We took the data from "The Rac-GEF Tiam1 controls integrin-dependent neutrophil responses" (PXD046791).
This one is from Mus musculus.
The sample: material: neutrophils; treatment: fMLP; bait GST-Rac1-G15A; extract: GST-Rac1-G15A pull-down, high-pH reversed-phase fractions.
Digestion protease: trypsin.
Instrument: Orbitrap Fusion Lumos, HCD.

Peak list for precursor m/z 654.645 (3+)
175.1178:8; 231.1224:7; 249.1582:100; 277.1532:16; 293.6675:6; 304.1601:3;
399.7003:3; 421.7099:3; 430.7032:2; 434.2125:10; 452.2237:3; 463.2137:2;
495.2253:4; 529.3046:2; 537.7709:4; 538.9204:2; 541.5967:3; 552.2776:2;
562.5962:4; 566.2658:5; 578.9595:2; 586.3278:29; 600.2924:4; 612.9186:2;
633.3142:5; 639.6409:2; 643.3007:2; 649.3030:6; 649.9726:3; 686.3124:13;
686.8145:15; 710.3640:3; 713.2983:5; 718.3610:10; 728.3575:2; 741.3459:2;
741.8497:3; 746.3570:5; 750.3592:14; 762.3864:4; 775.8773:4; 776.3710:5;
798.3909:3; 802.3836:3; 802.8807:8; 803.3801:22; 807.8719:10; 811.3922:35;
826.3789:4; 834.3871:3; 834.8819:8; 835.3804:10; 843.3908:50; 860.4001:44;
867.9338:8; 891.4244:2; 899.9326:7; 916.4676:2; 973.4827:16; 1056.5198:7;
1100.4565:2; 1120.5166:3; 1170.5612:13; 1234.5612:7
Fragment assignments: y1 = 175.1178, y2 = 304.1601, y4 = 586.3278, y4(2+) = 293.6675, y5 = 746.3570, y6 = 803.3801, y7 = 860.4001, y7(2+) = 430.7032, y8 = 973.4827, y9 = 1120.5166, y10 = 1234.5612, y11(2+) = 686.3124, y12(2+) = 750.3592, y13(2+) = 807.8719, y13(3+) = 538.9204, y14(2+) = 843.3908, y14(3+) = 562.5962, y15(2+) = 899.9326, y15(3+) = 600.2924, b2 = 277.1532, b4 = 463.2137, b7(2+) = 421.7099, b8(2+) = 495.2253, y9-CH4SO = 1056.5198, y10-CH4SO = 1170.5612, y12-CH4SO(2+) = 718.3610, y12-NH3(2+) = 741.8497, y13-CH4SO(2+) = 775.8773, y14-CH4SO(2+) = 811.3922, y14-H2O(2+) = 834.3871, y14-NH3(2+) = 834.8819, y15-CH4SO(2+) = 867.9338, y15-NH3(2+) = 891.4244, b6-H2O = 710.3640, a2 = 249.1582, precursor-CH4SO(3+) = 633.3142, internal-ADKH = 452.2237, y11(2+) isotope = 686.8145, y14-NH3(2+) isotope = 835.3804
Call: YIADKHNM[+15.9949]LGGC[+57.0215]PK[+57.0215]ER
Assignment confidence: fair, 70%